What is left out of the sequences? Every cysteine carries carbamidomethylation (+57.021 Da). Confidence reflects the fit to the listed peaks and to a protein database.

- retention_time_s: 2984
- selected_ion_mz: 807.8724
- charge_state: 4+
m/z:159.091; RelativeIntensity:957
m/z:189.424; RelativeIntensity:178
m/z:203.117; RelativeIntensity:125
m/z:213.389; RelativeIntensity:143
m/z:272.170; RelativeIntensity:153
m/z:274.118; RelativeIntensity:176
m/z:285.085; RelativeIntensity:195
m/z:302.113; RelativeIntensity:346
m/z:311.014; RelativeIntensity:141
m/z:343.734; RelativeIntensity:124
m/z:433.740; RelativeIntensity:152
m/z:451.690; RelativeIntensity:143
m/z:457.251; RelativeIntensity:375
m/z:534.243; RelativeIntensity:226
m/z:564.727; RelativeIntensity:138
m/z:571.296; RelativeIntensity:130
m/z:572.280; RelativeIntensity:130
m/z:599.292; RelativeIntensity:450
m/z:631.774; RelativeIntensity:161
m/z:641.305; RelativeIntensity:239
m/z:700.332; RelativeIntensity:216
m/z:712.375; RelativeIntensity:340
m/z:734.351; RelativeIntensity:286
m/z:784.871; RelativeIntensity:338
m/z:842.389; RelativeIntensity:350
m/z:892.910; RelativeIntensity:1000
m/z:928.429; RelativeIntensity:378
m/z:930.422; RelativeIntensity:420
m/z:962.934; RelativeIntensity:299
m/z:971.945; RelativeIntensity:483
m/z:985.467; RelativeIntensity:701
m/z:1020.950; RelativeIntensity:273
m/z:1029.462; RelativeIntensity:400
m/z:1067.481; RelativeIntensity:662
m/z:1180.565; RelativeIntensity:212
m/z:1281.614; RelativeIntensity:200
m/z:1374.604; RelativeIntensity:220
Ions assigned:
272.170,y2 +PR
457.251,y4 +GQ
572.280,y5 +D
700.332,y6 +Q
930.422,y8 +TE
1067.481,y9 +H
534.243,y9++
1180.565,y10 +L
1281.614,y11 +T
641.305,y11++
734.351,y12++ +W
784.871,y13++ +T
842.389,y14++ +D
892.910,y15++ +T
928.429,y16++ +A
971.945,y17++ +S
1029.462,y18++ +D
599.292,b5
712.375,b6 +L
985.467,b9 +SAD
962.934,y17-H2O++
1020.950,y18-NH3++
571.296,a5
274.118,internal-DW-CO
302.113,internal-DW
159.091,Imm-W
Top candidate: FNTHVLSADWDSATDTWTLHTEQDGQPR (confidence 99%)
Formula: C140H202N40O49
Calculated monoisotopic mass: 3227.4544 Da
Precursor mass error: +1.9 ppm
Bonds covered: 18 of 27
Measured neutral mass: 3227.460 Da
Order taken from the database: F1-V5, S7-D9, T21-E22, G25-Q26, P27-R28

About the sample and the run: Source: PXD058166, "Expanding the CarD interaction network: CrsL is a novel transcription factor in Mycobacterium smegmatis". The biological source of the sample is Mycolicibacterium smegmatis. Conditions of this sample: material: cells; genotype: wild type (untagged); time: stationary phase (24 h); medium: Middlebrook 7H9 with 0.2% glycerol and 0.05% Tween 80; extract: anti-FLAG immunoprecipitation eluate. Peptides were generated by digestion with trypsin. Acquired on Orbitrap Fusion Lumos with HCD.